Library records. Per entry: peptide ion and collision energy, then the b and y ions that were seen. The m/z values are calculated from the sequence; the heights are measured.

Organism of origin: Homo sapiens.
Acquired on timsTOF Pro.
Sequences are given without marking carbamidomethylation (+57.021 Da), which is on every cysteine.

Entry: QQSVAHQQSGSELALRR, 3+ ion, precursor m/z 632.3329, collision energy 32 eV
390.193	52	b7++
422.754	87	y7++
451.264	71	y8++
494.780	69	y9++
497.739	69	b9++
514.262	31	b5
515.341	74	y4
558.810	56	y10++
622.839	57	y11++
628.425	32	y5
634.287	46	b12++
691.368	37	y12++
726.887	58	y13++
776.421	100	y14++
819.937	56	y15++
860.940	45	b16++
883.966	28	y16++
988.553	47	y9
1244.671	7	y11

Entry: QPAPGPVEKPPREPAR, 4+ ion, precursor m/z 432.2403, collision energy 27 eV
343.209	43	y3
363.206	37	y6++
394.208	41	b4
411.733	100	y7++
451.230	37	b5
472.251	38	y4
475.780	40	y8++
540.301	87	y9++
589.836	32	y10++
638.362	71	y11++
666.873	45	y12++
715.399	11	y13++
725.405	10	y6
822.458	21	y7
950.553	8	y8

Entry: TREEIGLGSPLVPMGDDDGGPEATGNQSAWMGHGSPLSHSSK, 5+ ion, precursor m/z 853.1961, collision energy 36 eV
428.730	100	b8++
458.236	53	y4
516.241	32	b4
520.772	97	b10++
545.268	54	y5
547.273	59	y11++
577.314	68	b11++
626.848	39	b12++
629.325	43	b5
705.833	48	y13++
755.405	32	y7
769.406	65	b15++
784.867	70	y15++
799.431	51	b7
848.897	58	y16++
856.452	30	b8
899.458	41	y9
934.429	70	y18++
943.484	68	b9
984.953	59	y19++
1020.471	48	y20++
1040.537	25	b10
1093.538	36	y11
1153.621	39	b11
1224.579	39	y12
1252.690	33	b12
1391.592	20	y28++
1426.654	47	b29++

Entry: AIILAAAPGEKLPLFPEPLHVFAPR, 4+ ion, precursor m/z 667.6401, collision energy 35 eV
272.172	35	y2
298.213	33	b3
343.209	32	y3
363.706	56	y6++
411.297	70	b4
420.248	51	y7++
468.774	85	y8++
490.277	100	y4
553.371	36	b6
581.822	50	y10++
589.346	35	y5
624.408	11	b7
711.898	34	y12++
726.405	55	y6
760.425	61	y13++
839.489	36	y7
936.541	38	y8
974.046	30	y17++
1022.573	39	y18++
1065.584	33	y9
1129.128	17	y21++
1162.637	39	y10
1309.705	19	y11
1422.789	5	y12

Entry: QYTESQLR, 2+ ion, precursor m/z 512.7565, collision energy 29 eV
292.129	19	b2
416.262	30	y3
503.294	100	y4
632.336	81	y5
733.384	72	y6
850.394	37	b7
896.447	22	y7

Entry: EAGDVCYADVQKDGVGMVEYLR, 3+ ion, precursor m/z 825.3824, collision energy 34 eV
288.203	40	y2
340.192	35	y5++
373.135	69	b4
405.713	28	y6++
451.266	53	y3
472.204	49	b5
580.309	43	y4
632.234	25	b6
633.829	65	y11++
679.377	57	y5
697.858	35	y12++
747.393	53	y13++
754.820	35	b14++
795.298	51	b7
804.354	47	b15++
804.906	71	y14++
810.418	35	y6
840.425	49	y15++
866.335	20	b8
867.439	100	y7
921.956	61	y16++
947.919	37	b18++
966.508	48	y8
981.362	49	b9
1001.972	52	y17++
1012.440	29	b19++
1023.529	35	y9
1051.506	42	y18++
1109.019	43	y19++
1137.530	51	y20++
1138.556	64	y10
1208.489	22	b11
1394.710	35	y12
1608.805	31	y14

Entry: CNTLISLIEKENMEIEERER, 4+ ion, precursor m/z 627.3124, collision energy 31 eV
230.635	71	y3++
295.156	100	y4++
460.263	32	y3
489.213	48	b4
589.305	23	y4
603.283	61	y9++
667.804	71	y10++
708.364	53	b12++
731.851	49	y11++
796.373	70	y12++
852.915	62	y13++
909.457	14	y14++
952.973	49	y15++
1009.515	72	y16++
1116.581	15	y18++